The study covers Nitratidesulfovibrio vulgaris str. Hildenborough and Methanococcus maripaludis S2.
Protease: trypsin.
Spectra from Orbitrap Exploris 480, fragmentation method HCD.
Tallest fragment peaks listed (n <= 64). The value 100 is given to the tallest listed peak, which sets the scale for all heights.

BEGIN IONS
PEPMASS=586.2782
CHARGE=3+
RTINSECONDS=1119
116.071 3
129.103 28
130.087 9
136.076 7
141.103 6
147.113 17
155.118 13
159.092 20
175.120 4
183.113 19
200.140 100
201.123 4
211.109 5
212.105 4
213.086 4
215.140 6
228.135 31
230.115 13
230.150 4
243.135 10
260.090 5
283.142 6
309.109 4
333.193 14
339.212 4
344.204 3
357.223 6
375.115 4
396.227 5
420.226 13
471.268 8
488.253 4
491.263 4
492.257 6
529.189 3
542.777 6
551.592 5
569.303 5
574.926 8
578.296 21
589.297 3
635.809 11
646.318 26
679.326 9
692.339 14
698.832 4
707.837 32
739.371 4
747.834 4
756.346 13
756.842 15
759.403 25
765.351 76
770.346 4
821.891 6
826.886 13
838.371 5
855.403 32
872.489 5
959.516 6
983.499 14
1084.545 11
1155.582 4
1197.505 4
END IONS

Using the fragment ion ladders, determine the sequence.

Precursor: m/z 586.2782; charge: 3+; neutral mass: 1755.813 Da.

y ions in order from the C-terminus, measured from water plus a proton (19.018):
y1 147.113: +128.095 = K
y2 333.193: +186.080 = W
y3 420.226: +87.033 = S
y4 491.263: +71.037 = A
y5 578.296: +87.033 = S
y6 692.339: +114.043 = N
y7 855.403: +163.064 = Y
y8 983.499: +128.096 = K
y9 1084.545: +101.046 = T
y10 1155.582: +71.037 = A
Last y ion to MH+: 601.24 = residues left unassigned

What the steps support is [gap 601.24]ATKYNSASWK; they leave the rest open.

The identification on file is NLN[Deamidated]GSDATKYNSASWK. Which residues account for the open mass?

NLN[Deamidated]GSD accounts for the 601.24 gap (calc. 601.234).
Its calculated mass is 1755.806 Da, and the precursor gives 1755.813.

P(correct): 0.99
Ions assigned: 129.103 = y1-H2O; 130.087 = y1-NH3; 136.076 = imm. Y; 147.113 = y1; 159.092 = imm. W; 200.140 = a2; 211.109 = b2-NH3; 228.135 = b2; 230.150 = int TK; 260.090 = int N[Deamidated]GS; 333.193 = y2; 375.115 = int N[Deamidated]GSD; 420.226 = y3; 491.263 = y4; 492.257 = y8^2+; 542.777 = y9^2+; 578.296 = y5; 635.809 = y11^2+; 679.326 = y12^2+; 692.339 = y6; 698.832 = y13-H2O^2+; 707.837 = y13^2+; 756.346 = y14-H2O^2+; 756.842 = y14-NH3^2+; 765.351 = y14^2+; 821.891 = y15^2+; 838.371 = y7-NH3; 855.403 = y7; 983.499 = y8; 1084.545 = y9; 1155.582 = y10